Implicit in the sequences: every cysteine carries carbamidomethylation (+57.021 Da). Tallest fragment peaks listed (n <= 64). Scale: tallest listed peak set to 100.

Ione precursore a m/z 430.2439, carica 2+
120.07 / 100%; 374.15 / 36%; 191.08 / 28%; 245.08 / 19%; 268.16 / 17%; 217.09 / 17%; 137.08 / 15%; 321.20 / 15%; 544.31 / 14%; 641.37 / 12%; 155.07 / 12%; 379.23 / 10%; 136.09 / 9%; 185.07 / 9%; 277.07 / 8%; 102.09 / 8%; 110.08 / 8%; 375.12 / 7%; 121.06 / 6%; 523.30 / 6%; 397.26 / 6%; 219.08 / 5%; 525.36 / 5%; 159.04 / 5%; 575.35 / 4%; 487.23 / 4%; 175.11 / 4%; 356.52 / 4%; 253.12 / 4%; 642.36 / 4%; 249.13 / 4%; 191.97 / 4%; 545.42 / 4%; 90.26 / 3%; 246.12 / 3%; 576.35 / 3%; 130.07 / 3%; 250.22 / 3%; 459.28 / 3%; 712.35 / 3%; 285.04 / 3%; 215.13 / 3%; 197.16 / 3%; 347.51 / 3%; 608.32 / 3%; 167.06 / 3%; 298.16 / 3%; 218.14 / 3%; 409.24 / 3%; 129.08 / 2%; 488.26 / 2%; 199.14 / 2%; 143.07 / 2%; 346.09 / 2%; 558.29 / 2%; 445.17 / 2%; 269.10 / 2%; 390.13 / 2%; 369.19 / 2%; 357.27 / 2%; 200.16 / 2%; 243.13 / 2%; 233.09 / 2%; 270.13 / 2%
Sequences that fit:
1. FAPFEIK(+8.01), probability 0.99
Formula: C37[13C]6H62N6[15N]2O10; Mass error: +0.2 ppm; Intensity explained: 31%; Protein match: Chromatin assembly factor 1 subunit A (CHAF1A, Q13111); Position in protein: 468-474; Species: Homo sapiens; Residues whose order the peaks leave open: none
Ions assigned:
120.07 / 100% <?>; 374.15 / 36% <?>; 191.08 / 28% <a2>; 245.08 / 19% <?>; 268.16 / 17% <y2>; 217.09 / 17% <?>; 137.08 / 15% <y1-H2O>; 321.20 / 15% <y5²⁺>; 544.31 / 14% <y4>; 641.37 / 12% <y5>; 155.07 / 12% <y1>; 379.23 / 10% <y3-H2O>; 136.09 / 9% <?>; 185.07 / 9% <?>; 277.07 / 8% <?>; 102.09 / 8% <?>; 110.08 / 8% <?>; 375.12 / 7% <?>; 121.06 / 6% <?>; 523.30 / 6% <?>; 397.26 / 6% <y3>; 219.08 / 5% <b2>; 525.36 / 5% <?>; 159.04 / 5% <?>; 575.35 / 4% <?>; 487.23 / 4% <?>; 175.11 / 4% <?>; 356.52 / 4% <?>; 253.12 / 4% <?>; 642.36 / 4% <y5 isotope>; 249.13 / 4% <?>; 191.97 / 4% <?>; 545.42 / 4% <y4 isotope>; 90.26 / 3% <?>; 246.12 / 3% <?>; 576.35 / 3% <?>; 130.07 / 3% <?>; 250.22 / 3% <?>; 459.28 / 3% <?>; 712.35 / 3% <y6>; 285.04 / 3% <?>; 215.13 / 3% <?>; 197.16 / 3% <?>; 347.51 / 3% <?>; 608.32 / 3% <?>; 167.06 / 3% <?>; 298.16 / 3% <b3-H2O>; 218.14 / 3% <?>; 409.24 / 3% <?>; 129.08 / 2% <?>; 488.26 / 2% <?>; 199.14 / 2% <?>; 143.07 / 2% <?>; 346.09 / 2% <?>; 558.29 / 2% <?>; 445.17 / 2% <b4-H2O>; 269.10 / 2% <?>; 390.13 / 2% <?>; 369.19 / 2% <?>; 357.27 / 2% <?>; 200.16 / 2% <?>; 243.13 / 2% <?>; 233.09 / 2% <?>; 270.13 / 2% <?>

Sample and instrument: Organism(s): Homo sapiens. Instrument of acquisition: Orbitrap Fusion. MS2 resolution: low (0.5 m/z tolerance).